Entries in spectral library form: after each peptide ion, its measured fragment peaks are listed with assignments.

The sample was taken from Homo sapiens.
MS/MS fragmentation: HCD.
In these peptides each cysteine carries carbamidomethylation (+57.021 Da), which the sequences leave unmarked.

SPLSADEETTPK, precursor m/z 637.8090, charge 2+
110.072	30	?
116.070	14	?
129.102	72	y1-H2O+
130.086	34	y1-NH3+
147.113	67	y1+
147.511	13	?
155.081	33	?
157.097	468	a2+
167.082	18	b2-H2O+
173.128	15	int LS-CO
179.315	12	?
183.149	135	int PL-CO
185.092	527	b2+
200.102	14	?
201.123	19	int LS
211.144	86	int PL
226.042	14	?
226.119	19	?
226.154	33	y2-H2O+
228.441	13	?
244.165	406	y2+
245.076	22	int DE
276.154	19	?
280.163	136	b3-H2O+
297.004	15	?
298.176	263	b3+
301.674	15	?
342.130	34	?
344.316	20	?
345.212	72	y3+
367.197	86	b4-H2O+
385.206	110	b4+
404.169	30	?
410.237	31	?
416.203	102	?
438.231	73	b5-H2O+
446.258	71	y4+
465.207	31	?
522.234	20	?
553.258	30	b6-H2O+
575.302	63	y5+
585.289	63	y11-H2O++
594.293	231	y11++
606.289	36	?
628.805	39	precursor-H2O++
629.318	35	?
630.213	26	?
677.324	33	?
698.255	26	?
704.347	132	y6+
734.363	45	?
735.349	32	?
748.289	69	?
749.283	26	?
766.298	94	?
819.364	223	?
820.378	109	?
831.398	176	?
854.373	33	?
890.409	393	y8+
977.440	999	y9+
1013.446	25	b10-H2O+
1090.528	419	y10+
1294.600	22	?
Estimated confidence: 99%

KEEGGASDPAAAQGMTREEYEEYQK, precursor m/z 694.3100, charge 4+
115.087	57	int AA-CO
129.103	144	y1-H2O+
130.087	43	y1-NH3+
136.076	144	imm. Y
141.103	88	int PA-CO
143.082	41	int AA
147.114	92	y1+
169.098	122	int PA
183.077	37	?
200.104	87	int AQ
200.140	82	?
228.135	55	?
240.135	141	b2-H2O+
257.162	75	y2-H2O+
258.145	104	b2+
275.172	87	y2+
292.130	45	int YQ
313.026	36	?
387.669	70	b8++
427.191	46	?
436.195	343	b9++
438.237	117	y3+
462.710	44	b10-H2O++
471.713	101	b10++
501.234	66	b5+
507.232	129	b11++
542.751	39	b12++
558.250	81	?
567.280	92	y4+
572.270	120	b6+
641.292	51	b7-H2O+
659.302	84	b7+
667.643	228	y17+++
679.318	59	?
687.816	56	y10++
696.326	66	y5+
753.334	75	y11++
756.318	121	b8-H2O+
773.341	57	y12-NH3++
774.330	999	b8+
781.847	643	y12++
800.344	60	?
809.446	48	?
836.870	36	y13-H2O++
837.364	220	y13-NH3++
845.876	398	y13++
859.385	52	y6+
863.874	55	?
881.395	532	y14++
908.405	64	y15-NH3++
916.914	566	y15++
918.898	38	?
942.421	292	b10+
952.432	200	y16++
996.424	46	b11-NH3+
1000.958	131	y17++
1001.459	177	y17++ 13C
1008.541	739	?
1013.456	135	b11+
1084.495	53	b12+
1125.460	72	?
1324.557	37	?
1395.597	36	?
1416.563	45	?
Estimated confidence: 90%